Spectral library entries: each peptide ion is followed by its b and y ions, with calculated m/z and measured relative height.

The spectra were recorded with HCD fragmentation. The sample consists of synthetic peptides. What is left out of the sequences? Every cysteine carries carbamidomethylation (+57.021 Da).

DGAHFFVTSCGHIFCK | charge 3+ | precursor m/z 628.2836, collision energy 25
m=1109.487;h=27 y9
m=1008.439;h=13 y8
m=921.407;h=12 y7
m=868.869;h=31 b15^2+
m=820.379;h=41 y13^2+
m=788.854;h=13 b14^2+
m=774.357;h=30 b7
m=761.376;h=32 y6
m=751.850;h=100 y12^2+
m=715.320;h=36 b13^2+
m=704.355;h=7 y5
m=678.315;h=64 y11^2+
m=675.289;h=29 b6
m=658.777;h=55 b12^2+
m=604.781;h=13 y10^2+
m=567.296;h=19 y4
m=555.247;h=46 y9^2+
m=528.220;h=26 b5
m=504.723;h=19 y8^2+
m=461.207;h=13 y7^2+
m=454.212;h=33 y3
m=438.206;h=6 b8^2+
m=381.152;h=39 b4
m=352.681;h=19 y5^2+
m=307.143;h=9 y2
m=147.113;h=28 y1

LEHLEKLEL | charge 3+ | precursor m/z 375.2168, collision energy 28
m=750.414;h=5 b6
m=744.450;h=9 y6
m=631.366;h=8 y5
m=622.320;h=5 b5
m=505.779;h=16 y8^2+
m=502.324;h=7 y4
m=496.774;h=20 b8^2+
m=493.277;h=2 b4
m=441.258;h=14 y7^2+
m=432.253;h=3 b7^2+
m=380.193;h=13 b3
m=375.711;h=7 b6^2+
m=374.229;h=1 y3
m=261.145;h=2 y2
m=243.134;h=16 b2
m=132.102;h=100 y1

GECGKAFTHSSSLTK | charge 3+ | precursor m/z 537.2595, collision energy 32
m=1078.553;h=13 y10
m=1007.516;h=14 y9
m=860.447;h=17 y8
m=851.372;h=17 b8
m=759.400;h=25 y7
m=732.333;h=12 b14^2+
m=712.354;h=100 y13^2+
m=632.338;h=48 y12^2+
m=625.267;h=24 b12^2+
m=622.341;h=68 y6
m=603.828;h=11 y11^2+
m=603.255;h=11 b6
m=539.780;h=19 y10^2+
m=538.235;h=27 b10^2+
m=535.309;h=16 y5
m=532.218;h=12 b5
m=494.719;h=17 b9^2+
m=430.727;h=11 y8^2+
m=380.203;h=30 y7^2+
m=347.102;h=21 b3
m=248.160;h=33 y2
m=187.071;h=46 b2
m=147.113;h=48 y1

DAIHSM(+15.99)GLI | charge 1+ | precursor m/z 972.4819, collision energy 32
m=841.387;h=24 b8
m=786.418;h=10 y7
m=728.303;h=35 b7
m=673.334;h=50 y6
m=671.282;h=17 b6
m=524.246;h=83 b5
m=437.214;h=100 b4

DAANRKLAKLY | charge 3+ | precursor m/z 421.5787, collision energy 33
m=840.469;h=13 b8
m=769.432;h=7 b7
m=656.347;h=12 b6
m=607.381;h=4 y5
m=574.351;h=17 y10^2+
m=541.327;h=21 b10^2+
m=538.832;h=100 y9^2+
m=528.253;h=4 b5
m=503.314;h=25 y8^2+
m=494.297;h=19 y4
m=484.785;h=23 b9^2+
m=446.292;h=2 y7^2+
m=423.260;h=12 y3
m=420.738;h=4 b8^2+
m=385.219;h=6 b7^2+
m=368.242;h=3 y6^2+
m=295.165;h=33 y2
m=258.108;h=3 b3
m=187.071;h=51 b2
m=182.081;h=81 y1

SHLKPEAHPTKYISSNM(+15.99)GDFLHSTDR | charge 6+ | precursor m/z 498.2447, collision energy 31
m=900.469;h=8 b8
m=875.437;h=7 y7
m=728.369;h=16 y6
m=695.367;h=6 b12^2+
m=615.284;h=63 y5
m=613.836;h=8 b11^2+
m=597.764;h=17 y10^2+
m=597.644;h=8 b16^3+
m=559.630;h=8 b15^3+
m=549.788;h=9 b10^2+
m=524.246;h=83 y9^2+
m=501.609;h=7 b13^3+
m=499.264;h=5 b9^2+
m=495.736;h=30 y8^2+
m=478.226;h=100 y4
m=463.914;h=7 b12^3+
m=450.738;h=53 b8^2+
m=438.222;h=35 y7^2+
m=409.560;h=5 b11^3+
m=391.194;h=19 y3
m=364.688;h=17 y6^2+
m=338.182;h=38 b3
m=308.146;h=52 y5^2+
m=300.828;h=4 b8^3+
m=290.146;h=4 y2
m=225.098;h=87 b2
m=175.119;h=35 y1

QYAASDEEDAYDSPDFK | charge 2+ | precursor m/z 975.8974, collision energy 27
m=1659.666;h=10 y15
m=1588.629;h=35 y14
m=1517.591;h=71 y13
m=1430.559;h=33 y12
m=1358.502;h=5 b12
m=1315.532;h=25 y11
m=1243.475;h=5 b11
m=1186.490;h=28 y10
m=1080.412;h=8 b10
m=1057.447;h=35 y9
m=1009.375;h=7 b9
m=942.420;h=25 y8
m=894.348;h=7 b8
m=871.383;h=36 y7
m=830.336;h=5 y15^2+
m=765.305;h=8 b7
m=708.320;h=37 y6
m=636.262;h=9 b6
m=593.293;h=62 y5
m=521.235;h=10 b5
m=506.261;h=68 y4
m=434.203;h=32 b4
m=409.208;h=7 y3
m=363.166;h=64 b3
m=294.181;h=28 y2
m=292.129;h=100 b2
m=147.113;h=7 y1

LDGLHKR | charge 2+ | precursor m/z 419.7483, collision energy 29
m=725.405;h=73 y6
m=664.378;h=7 b6
m=610.378;h=70 y5
m=553.357;h=7 y4
m=536.283;h=8 b5
m=440.273;h=59 y3
m=399.224;h=1 b4
m=363.206;h=77 y6^2+
m=305.693;h=100 y5^2+
m=303.214;h=22 y2
m=286.140;h=23 b3
m=277.182;h=6 y4^2+
m=229.118;h=18 b2
m=175.119;h=32 y1

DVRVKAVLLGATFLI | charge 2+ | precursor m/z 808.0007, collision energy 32
m=1370.815;h=22 b13
m=1223.747;h=24 b12
m=1122.699;h=33 b11
m=1051.662;h=24 b10
m=994.641;h=70 b9
m=881.557;h=76 b8
m=768.473;h=54 b7
m=750.487;h=17 y14^2+
m=742.453;h=35 b14^2+
m=685.911;h=100 b13^2+
m=669.404;h=21 b6
m=612.377;h=77 b12^2+
m=598.367;h=43 b5
m=561.853;h=34 b11^2+
m=526.335;h=11 b10^2+
m=497.824;h=21 b9^2+
m=470.272;h=14 b4
m=441.282;h=11 b8^2+
m=392.254;h=10 y3
m=371.204;h=15 b3
m=245.186;h=55 y2

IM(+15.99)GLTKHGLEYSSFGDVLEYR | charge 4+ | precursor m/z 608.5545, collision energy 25
m=926.451;h=14 b17^2+
m=876.917;h=77 b16^2+
m=851.426;h=19 y7
m=819.403;h=9 b15^2+
m=794.404;h=10 y6
m=790.893;h=8 b14^2+
m=717.358;h=26 b13^2+
m=679.377;h=14 y5
m=673.842;h=7 b12^2+
m=630.326;h=7 b11^2+
m=617.970;h=3 b17^3+
m=584.947;h=26 b16^3+
m=580.309;h=100 y4
m=548.795;h=3 b10^2+
m=546.605;h=2 b15^3+
m=499.751;h=5 y8^2+
m=484.273;h=1 b9^2+
m=478.575;h=1 b13^3+
m=467.225;h=57 y3
m=431.232;h=1 b4
m=426.217;h=2 y7^2+
m=397.706;h=1 y6^2+
m=340.192;h=8 y5^2+
m=338.182;h=21 y2
m=318.148;h=2 b3
m=290.658;h=14 y4^2+
m=261.127;h=6 b2
m=175.119;h=3 y1

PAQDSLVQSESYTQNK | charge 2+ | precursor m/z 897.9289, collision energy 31
m=1498.702;h=33 y13
m=1296.643;h=29 y11
m=1183.559;h=75 y10
m=1084.491;h=98 y9
m=1055.500;h=27 b10
m=956.432;h=96 y8
m=869.400;h=39 y7
m=839.426;h=21 b8
m=740.357;h=48 y6
m=711.367;h=42 b7
m=653.325;h=29 y5
m=612.299;h=50 b6
m=499.215;h=31 b5
m=490.262;h=56 y4
m=412.183;h=100 b4
m=389.214;h=19 y3
m=297.156;h=88 b3
m=261.156;h=47 y2
m=169.097;h=55 b2
m=147.113;h=31 y1

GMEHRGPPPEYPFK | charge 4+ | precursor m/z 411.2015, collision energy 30
m=765.346;h=3 b7
m=668.293;h=7 b6
m=611.272;h=5 b5
m=554.297;h=15 y4
m=544.751;h=44 b10^2+
m=480.229;h=23 b9^2+
m=431.703;h=100 b8^2+
m=391.234;h=67 y3
m=383.177;h=66 b7^2+
m=334.650;h=20 b6^2+
m=294.181;h=33 y2
m=196.121;h=16 y3^2+
m=189.069;h=2 b2
m=147.113;h=58 y1